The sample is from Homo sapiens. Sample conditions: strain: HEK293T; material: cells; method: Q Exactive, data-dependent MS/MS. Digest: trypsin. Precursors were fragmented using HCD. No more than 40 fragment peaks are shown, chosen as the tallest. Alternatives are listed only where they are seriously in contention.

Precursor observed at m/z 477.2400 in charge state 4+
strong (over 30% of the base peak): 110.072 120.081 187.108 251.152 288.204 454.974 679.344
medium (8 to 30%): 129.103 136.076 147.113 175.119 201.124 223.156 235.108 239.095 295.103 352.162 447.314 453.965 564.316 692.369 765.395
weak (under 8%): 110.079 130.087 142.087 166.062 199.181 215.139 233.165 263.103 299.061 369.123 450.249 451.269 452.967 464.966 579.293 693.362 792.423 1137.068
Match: DVHLPHNYHIDFEIR with an M+1 precursor
How sure: 0.55
Other possibilities: DVHLPHN(deam)YHIDFEIR (confidence 0.35)
Protein match: FAST kinase domain-containing protein 2, mitochondrial (FASTKD2, Q9NYY8)
Interpreted peaks for the first candidate:
y1: 175.119
y2: 288.204
y4: 564.316
y5: 679.344
y6: 792.423
b3: 352.162
a2: 187.108
int HL-CO: 223.156
int DF-CO: 235.108
int HL: 251.152
int DF: 263.103
immonium H: 110.072
immonium F: 120.081
immonium Y: 136.076